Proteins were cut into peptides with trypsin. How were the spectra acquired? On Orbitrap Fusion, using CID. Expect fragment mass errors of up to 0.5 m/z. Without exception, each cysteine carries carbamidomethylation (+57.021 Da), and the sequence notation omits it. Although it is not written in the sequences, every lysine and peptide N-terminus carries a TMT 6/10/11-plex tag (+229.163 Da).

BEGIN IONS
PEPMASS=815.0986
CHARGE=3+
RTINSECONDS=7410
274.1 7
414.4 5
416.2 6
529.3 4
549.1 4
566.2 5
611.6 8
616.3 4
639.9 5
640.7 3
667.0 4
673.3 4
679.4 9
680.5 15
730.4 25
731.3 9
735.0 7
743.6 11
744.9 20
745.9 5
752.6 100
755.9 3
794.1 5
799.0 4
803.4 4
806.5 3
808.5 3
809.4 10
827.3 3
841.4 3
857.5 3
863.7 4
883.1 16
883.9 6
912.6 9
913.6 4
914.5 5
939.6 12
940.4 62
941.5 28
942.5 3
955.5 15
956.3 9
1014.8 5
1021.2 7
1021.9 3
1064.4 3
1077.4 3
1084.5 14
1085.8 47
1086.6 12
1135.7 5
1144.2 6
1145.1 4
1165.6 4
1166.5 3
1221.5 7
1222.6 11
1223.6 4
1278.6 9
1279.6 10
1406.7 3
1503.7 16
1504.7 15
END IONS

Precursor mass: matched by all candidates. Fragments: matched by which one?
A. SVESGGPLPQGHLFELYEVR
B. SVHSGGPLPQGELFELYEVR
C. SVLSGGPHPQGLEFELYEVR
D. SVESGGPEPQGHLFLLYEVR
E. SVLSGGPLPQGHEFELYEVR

SVLSGGPLPQGHEFELYEVR, candidate E. How many b and y ions match? 14 for A, 14 for B, 22 for C, 12 for D and 32 for E.

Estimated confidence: near certain, 99%
Interpreted peaks: 274.1 [y(2)]; 416.2 [b(2)]; 529.3 [b(3)]; 549.1 [y(4)-NH3]; 566.2 [y(4)]; 616.3 [b(4)]; 639.9 [y(10)²⁺]; 673.3 [b(5)]; 679.4 [y(5)]; 680.5 [b(12)²⁺]; 730.4 [b(6)]; 731.3 [b(6) isotope]; 743.6 [y(12)-H2O²⁺]; 744.9 [b(13)²⁺]; 752.6 [y(12)²⁺]; 808.5 [y(6)]; 827.3 [b(7)]; 857.5 [y(14)²⁺]; 883.1 [b(15)²⁺]; 912.6 [a(8)]; 914.5 [y(16)²⁺]; 939.6 [b(16)²⁺]; 940.4 [b(8)]; 941.5 [b(8) isotope]; 955.5 [y(7)]; 956.3 [y(7) isotope]; 1021.2 [b(17)²⁺]; 1084.5 [y(8)]; 1085.8 [b(18)²⁺]; 1165.6 [b(10)]; 1166.5 [b(10) isotope]; 1221.5 [y(9)]; 1222.6 [b(11)]; 1223.6 [b(11) isotope]; 1278.6 [y(10)]; 1406.7 [y(11)]; 1503.7 [y(12)]; 1504.7 [y(12) isotope]